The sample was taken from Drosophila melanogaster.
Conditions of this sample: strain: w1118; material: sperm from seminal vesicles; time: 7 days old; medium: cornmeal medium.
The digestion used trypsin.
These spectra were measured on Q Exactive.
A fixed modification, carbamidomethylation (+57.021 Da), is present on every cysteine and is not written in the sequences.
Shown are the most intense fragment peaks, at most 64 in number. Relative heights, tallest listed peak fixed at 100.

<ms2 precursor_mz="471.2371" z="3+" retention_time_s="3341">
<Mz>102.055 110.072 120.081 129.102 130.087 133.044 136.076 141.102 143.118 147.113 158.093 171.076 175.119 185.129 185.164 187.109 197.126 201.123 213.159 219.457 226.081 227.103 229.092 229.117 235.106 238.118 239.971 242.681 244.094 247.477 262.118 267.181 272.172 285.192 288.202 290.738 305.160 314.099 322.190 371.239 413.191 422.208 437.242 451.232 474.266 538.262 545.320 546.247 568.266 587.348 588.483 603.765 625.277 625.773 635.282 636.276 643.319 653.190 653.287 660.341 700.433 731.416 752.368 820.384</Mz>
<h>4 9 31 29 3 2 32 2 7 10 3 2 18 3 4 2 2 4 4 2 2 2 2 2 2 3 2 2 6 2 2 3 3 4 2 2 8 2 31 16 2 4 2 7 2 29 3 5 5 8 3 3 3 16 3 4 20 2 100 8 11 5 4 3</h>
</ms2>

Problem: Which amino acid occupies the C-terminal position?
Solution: Residue: arginine (R).

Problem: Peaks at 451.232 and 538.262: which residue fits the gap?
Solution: Measured gap 87.030 versus residue mass 87.032: a match to serine (S).

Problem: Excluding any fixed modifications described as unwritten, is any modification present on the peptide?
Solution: No, none to report.

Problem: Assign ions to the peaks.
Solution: E immonium = 102.06, F immonium = 120.08, y1-NH3 = 158.09, y1 = 175.12, int NN = 229.09, int FN = 262.12, b3-H2O = 267.18, b3 = 285.19, y2-NH3 = 305.16, y2 = 322.19, y3 = 451.23, y4 = 538.26, y5-H2O = 635.28, b6-NH3 = 643.32, y5 = 653.29, b6 = 660.34, y6 = 752.37

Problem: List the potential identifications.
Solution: GKVFNNVDSEFR [0.99]

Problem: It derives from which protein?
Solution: Cytosol aminopeptidase (S-Lap3, Q961W5), residues 95 to 106.

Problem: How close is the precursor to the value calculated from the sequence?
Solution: The m/z calculates to 471.2370, so the error is +0.2 ppm.